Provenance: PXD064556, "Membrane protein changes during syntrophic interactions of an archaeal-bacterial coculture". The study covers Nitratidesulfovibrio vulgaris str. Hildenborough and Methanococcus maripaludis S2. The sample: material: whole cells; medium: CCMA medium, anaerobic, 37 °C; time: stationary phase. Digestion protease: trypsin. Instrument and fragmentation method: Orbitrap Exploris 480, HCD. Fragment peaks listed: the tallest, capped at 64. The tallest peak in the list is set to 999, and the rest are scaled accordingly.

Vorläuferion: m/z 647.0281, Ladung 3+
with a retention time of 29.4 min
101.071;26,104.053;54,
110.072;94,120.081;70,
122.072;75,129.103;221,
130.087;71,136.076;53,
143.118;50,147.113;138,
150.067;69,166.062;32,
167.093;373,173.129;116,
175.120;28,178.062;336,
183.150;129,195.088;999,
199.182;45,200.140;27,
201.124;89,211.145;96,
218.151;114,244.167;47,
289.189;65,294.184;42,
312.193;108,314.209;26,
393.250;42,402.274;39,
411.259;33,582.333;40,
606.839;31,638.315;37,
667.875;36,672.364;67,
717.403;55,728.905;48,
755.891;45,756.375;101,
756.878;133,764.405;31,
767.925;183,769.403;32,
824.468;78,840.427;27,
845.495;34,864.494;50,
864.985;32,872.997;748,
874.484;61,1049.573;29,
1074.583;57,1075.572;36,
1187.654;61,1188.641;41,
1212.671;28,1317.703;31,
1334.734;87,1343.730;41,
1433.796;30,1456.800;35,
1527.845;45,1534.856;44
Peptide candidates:
1. GHPLTVFLNDRGVMLAAK - almost certain
Molecular formula: C87H143N25O23S
Precursor error: +5.9 ppm
Measured neutral mass: 1938.062 Da
Residues the ladder does not order: G1-H2, N9-D10, R11-M14
Annotation:
147.11 y1
218.15 y2
289.19 y3
402.27 y4
845.50 y8
1074.58 y10
1187.65 y11
1334.73 y12
667.88 y12 2+
1433.80 y13
717.40 y13 2+
1534.86 y14
767.93 y14 2+
824.47 y15 2+
873.00 y16 2+
582.33 y16 3+
195.09 b2
769.40 b14 2+
129.10 y1-H2O
130.09 y1-NH3
200.14 y2-H2O
201.12 y2-NH3
1317.70 y12-NH3
864.49 y16-NH3 2+
167.09 a2
183.15 internal-PL-CO
211.15 internal-PL
294.18 internal-PLT-H2O
312.19 internal-PLT
314.21 internal-LTV
411.26 internal-PLTV
104.05 imm. M
110.07 imm. H
120.08 imm. F